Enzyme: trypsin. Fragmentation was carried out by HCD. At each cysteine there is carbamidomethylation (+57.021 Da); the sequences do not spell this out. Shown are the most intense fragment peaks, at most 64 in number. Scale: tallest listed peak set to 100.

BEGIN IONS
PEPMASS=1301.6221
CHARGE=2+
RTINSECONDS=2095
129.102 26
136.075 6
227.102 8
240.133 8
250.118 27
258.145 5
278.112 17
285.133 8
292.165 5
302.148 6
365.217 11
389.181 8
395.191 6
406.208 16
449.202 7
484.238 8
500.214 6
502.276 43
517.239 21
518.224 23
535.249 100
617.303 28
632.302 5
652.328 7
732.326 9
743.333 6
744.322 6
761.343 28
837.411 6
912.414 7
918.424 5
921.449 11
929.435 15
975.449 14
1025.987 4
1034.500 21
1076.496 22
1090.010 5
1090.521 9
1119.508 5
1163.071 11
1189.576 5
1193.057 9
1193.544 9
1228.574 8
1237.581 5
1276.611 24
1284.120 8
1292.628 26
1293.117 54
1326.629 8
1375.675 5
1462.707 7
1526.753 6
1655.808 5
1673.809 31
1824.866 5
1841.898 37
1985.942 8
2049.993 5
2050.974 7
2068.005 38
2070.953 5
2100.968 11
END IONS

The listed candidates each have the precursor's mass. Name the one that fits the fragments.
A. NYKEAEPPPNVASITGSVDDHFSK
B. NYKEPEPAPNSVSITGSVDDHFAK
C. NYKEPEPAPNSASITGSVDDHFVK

Candidate B. b and y ions with a match: 12 for A, 31 for B and 16 for C.

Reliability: 0.99
Marked peaks: y1-H2O 129.102; Y immonium 136.075; EP internal 227.102; KE-H2O internal 240.133; a2 250.118; KE internal 258.145; b2 278.112; HF internal 285.133; YK internal 292.165; y3 365.217; b3-NH3 389.181; PEPA internal 395.191; b3 406.208; KEPE internal 484.238; y4 502.276; b4-H2O 517.239; b4-NH3 518.224; b4 535.249; y5 617.303; b5 632.302; y6 732.326; b6-H2O 743.333; b6-NH3 744.322; b6 761.343; y16²⁺ 837.411; b8-NH3 912.414; y8 918.424; y18²⁺ 921.449; b8 929.435; y9 975.449; y20-NH3²⁺ 1025.987; y20²⁺ 1034.500; y10 1076.496; y21-H2O²⁺ 1090.010; b21²⁺ 1119.508; y22²⁺ 1163.071; y11 1189.576; b22²⁺ 1193.057; b23²⁺ 1228.574; y12 1276.611; parent-H2O²⁺ 1292.628; parent-NH3²⁺ 1293.117; b12 1326.629; y13 1375.675; y14 1462.707; b14 1526.753; y16-H2O 1655.808; y16 1673.809; y18-NH3 1824.866; y18 1841.898; b19 1985.942; y20-H2O 2049.993; y20-NH3 2050.974; y20 2068.005; b20 2100.968